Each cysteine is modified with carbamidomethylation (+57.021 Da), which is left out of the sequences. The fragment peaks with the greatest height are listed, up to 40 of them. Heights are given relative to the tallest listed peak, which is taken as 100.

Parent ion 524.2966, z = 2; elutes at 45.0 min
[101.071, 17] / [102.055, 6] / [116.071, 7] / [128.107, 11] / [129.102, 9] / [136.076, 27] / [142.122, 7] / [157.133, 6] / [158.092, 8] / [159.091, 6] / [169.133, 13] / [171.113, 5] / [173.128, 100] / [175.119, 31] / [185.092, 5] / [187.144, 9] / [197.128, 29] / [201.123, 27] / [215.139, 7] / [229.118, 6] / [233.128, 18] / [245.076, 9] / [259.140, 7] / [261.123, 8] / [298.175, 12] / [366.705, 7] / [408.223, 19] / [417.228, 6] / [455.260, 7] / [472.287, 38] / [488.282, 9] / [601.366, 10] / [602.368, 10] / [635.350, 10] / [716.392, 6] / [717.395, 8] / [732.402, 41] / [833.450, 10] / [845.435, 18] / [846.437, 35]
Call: LTTPYPVTR
Confidence in the match: 0.99
Close rivals: none
Mods: none | Formula: C48H78N12O14 | Monoisotopic mass: 1046.5760 Da | Mass error: +2.5 ppm | Explained intensity: 47% | Bonds covered: 5 of 8 | Protein: Dolichyl-diphosphooligosaccharide--protein glycosyltransferase subunit 1 (Bma-ribo-1, A0A0K0JKY4) | Protein's organism: Brugia malayi | Measured neutral mass: 1046.579 Da | Order taken from the database: L1-T2, P6-T8
What each peak is: [(175.119, "y1"), (472.287, "y4"), (635.350, "y5"), (732.402, "y6"), (366.705, "y6^2"), (833.450, "y7"), (417.228, "y7^2"), (215.139, "b2"), (158.092, "y1-17"), (259.140, "y2-17"), (455.260, "y4-17"), (408.223, "y7-18^2"), (197.128, "b2-18"), (298.175, "b3-18"), (187.144, "a2"), (233.128, "int PY-28"), (261.123, "int PY"), (136.076, "imm Y")]
Likely co-fragmented peptide: TVEDIAIER [z=2] - b2 201.123, y4 488.282, y5 601.366, y6 716.392, y7 845.435

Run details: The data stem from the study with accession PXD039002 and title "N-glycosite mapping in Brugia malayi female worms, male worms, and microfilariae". The sample originates from Brugia malayi. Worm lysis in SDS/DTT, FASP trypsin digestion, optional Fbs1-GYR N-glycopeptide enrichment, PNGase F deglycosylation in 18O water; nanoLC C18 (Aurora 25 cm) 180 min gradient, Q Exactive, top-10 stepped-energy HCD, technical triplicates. Sample conditions: material: microfilariae; time: microfilariae; treatment: PNGase F deglycosylation in 18O water; extract: total tryptic peptides (no enrichment). Cleavage enzyme: trypsin. Spectra were acquired by HCD fragmentation; the instrument was Q Exactive.